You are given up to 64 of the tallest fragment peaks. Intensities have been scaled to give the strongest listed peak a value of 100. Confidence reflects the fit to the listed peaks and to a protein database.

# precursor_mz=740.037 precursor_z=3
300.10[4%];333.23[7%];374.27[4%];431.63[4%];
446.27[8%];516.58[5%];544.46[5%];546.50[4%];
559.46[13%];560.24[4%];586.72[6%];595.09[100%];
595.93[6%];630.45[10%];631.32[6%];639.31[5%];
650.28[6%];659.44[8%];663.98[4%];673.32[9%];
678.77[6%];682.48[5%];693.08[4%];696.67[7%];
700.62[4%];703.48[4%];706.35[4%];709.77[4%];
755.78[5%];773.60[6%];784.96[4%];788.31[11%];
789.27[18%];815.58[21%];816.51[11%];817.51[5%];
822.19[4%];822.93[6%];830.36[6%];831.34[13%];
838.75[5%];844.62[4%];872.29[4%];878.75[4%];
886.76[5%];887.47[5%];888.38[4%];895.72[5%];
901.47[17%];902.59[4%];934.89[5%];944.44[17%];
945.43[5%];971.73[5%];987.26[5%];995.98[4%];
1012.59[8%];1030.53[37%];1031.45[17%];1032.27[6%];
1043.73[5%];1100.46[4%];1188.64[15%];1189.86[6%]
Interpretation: VEAMIEDLEPFEGQALLDAK (confident)
Explained intensity: 60%
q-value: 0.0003
Order not shown by the fragments: V1-A3, M4-I5, G13-Q14, D18-K20
Peaks accounted for:
| m/z | ion |
|---|---|
| 595.09 | y11²⁺ |
| 1030.53 | b9 |
| 815.58 | y8 |
| 1031.45 | b9 isotope |
| 944.44 | y9 |
| 901.47 | b8 |
| 1188.64 | y11 |
| 559.46 | y5 |
| 788.31 | b7 |
| 816.51 | y8 isotope |
| 630.45 | y6 |
| 673.32 | b6 |
| 446.27 | y4 |
| 659.44 | y12²⁺ |
| 1012.59 | b9-H2O |
| 333.23 | y3 |
| 773.60 | y14²⁺ |
| 945.43 | y9 isotope |
| 544.46 | b5 |
| 546.50 | y10²⁺ |
| 902.59 | b8 isotope |
| 300.10 | b3 |

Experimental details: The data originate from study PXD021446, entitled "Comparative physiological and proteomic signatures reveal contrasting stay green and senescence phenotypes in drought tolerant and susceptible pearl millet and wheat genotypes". Organisms in this study: Triticum aestivum and [Pennisetum] glaucum subsp. monodii. SDS/phenol protein extraction, SDS-PAGE pre-fractionation, in-gel trypsin digestion; 1 µg peptides on EASY-Spray C18 50 cm column, 90 min gradient, nESI-MS/MS on LTQ Orbitrap Elite, top-20 CID data-dependent acquisition; NSAF label-free quantification. Sample details: extract: total protein, SDS-PAGE pre-fractionated, in-gel tryptic digest. The protease here was trypsin. MS instrument: LTQ Orbitrap Elite | fragmentation: CID. Fragment tolerance: 0.5 m/z.